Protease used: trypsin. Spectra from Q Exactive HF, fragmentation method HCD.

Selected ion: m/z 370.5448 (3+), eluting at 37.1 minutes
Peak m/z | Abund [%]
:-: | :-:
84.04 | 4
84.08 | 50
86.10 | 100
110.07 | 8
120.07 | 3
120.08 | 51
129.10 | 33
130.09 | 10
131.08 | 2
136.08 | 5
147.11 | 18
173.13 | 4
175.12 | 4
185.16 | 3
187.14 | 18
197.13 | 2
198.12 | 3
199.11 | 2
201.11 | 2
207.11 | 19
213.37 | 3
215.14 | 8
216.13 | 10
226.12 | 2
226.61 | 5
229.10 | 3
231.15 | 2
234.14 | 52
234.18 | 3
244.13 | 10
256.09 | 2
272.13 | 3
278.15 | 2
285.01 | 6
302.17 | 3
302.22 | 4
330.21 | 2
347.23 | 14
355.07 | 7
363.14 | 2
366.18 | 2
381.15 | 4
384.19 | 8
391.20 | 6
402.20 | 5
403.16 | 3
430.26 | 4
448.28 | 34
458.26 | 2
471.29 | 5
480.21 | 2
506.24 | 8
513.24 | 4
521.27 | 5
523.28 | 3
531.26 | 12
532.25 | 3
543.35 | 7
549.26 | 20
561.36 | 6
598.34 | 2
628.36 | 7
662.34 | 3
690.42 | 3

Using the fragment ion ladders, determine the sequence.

The uncharged mass of the precursor at m/z 370.5448 (3+) is 1108.613 Da.

y series, read from the C-terminus, starting from water plus a proton (19.018):
y1 147.11: +128.09 = K
y2 234.14: +87.03 = S
y3 347.23: +113.09 = L/I
y4 448.28: +101.05 = T
y5 561.36: +113.08 = L/I
MH+ exceeds the last y ion by 548.26, corresponding to an unresolved gap

b series, read from the N-terminus, beginning at a proton (1.007):
b2 244.13: +243.12 = a gap, perhaps D + K, or R + S
b4 402.20: +158.07 = a gap, perhaps A + S, or G + T
b5 549.26: +147.06 = F
b6 662.34: +113.08 = L/I

These steps get as far as [243.12 Da][158.07 Da]FLTLSK, leaving the gaps open. L = Leu or Ile.

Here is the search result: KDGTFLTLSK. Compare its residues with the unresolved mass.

KD accounts for the 243.12 gap (calc. 243.122).
GT accounts for the 158.07 gap (calc. 158.069).
Whole peptide: calculated 1108.613 Da, measured 1108.613.

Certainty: confident, 99%
Ion assignments: {"y1": 147.11, "y2": 234.14, "y3": 347.23, "y4": 448.28, "y5": 561.36, "b2": 244.13, "b4": 402.20, "b5": 549.26, "b6": 662.34, "y1-H2O": 129.10, "y1-NH3": 130.09, "y4-H2O": 430.26, "y5-H2O": 543.35, "y6-H2O": 690.42, "b2-H2O": 226.12, "b4-H2O": 384.19, "b5-H2O": 531.26, "a2": 216.13, "a5": 521.27, "internal LT-CO": 187.14, "internal LT-H2O": 197.13, "internal LT": 215.14, "internal TLS": 302.17, "Imm-K-NH3": 84.08, "Imm-L/I": 86.10, "Imm-F": 120.08}